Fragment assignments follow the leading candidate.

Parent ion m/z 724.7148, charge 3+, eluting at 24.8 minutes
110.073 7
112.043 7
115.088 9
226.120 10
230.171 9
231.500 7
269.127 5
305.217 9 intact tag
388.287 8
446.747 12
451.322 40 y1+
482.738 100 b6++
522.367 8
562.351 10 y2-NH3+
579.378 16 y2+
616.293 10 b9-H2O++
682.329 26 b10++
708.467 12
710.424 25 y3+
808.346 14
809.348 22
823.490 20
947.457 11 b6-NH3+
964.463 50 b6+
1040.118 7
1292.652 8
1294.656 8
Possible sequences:
1. [TMTpro]-RDGSEDPSTNVMQK[TMTpro] (prob. 90%)
Formula: C77[13C]14H152N22[15N]4O32S
Monoisotopic mass: 2171.1138 Da
Error: +4.0 ppm
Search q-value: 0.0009
From protein: Nonsense-mediated mRNA decay factor SMG9 (Smg9, Q9DB90)
Position in protein: 50-63
Observed mass: 2171.123 Da
Order not shown by the fragments: R1-D6, P7-N10

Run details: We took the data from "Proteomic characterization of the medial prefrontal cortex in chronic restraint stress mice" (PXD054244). Source species: Mus musculus. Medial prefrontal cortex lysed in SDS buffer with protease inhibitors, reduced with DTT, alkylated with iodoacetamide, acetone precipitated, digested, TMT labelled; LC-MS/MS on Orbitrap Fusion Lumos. Recorded for this sample: material: medial prefrontal cortex. Cleavage enzyme: trypsin. Acquisition was done on Orbitrap Fusion Lumos.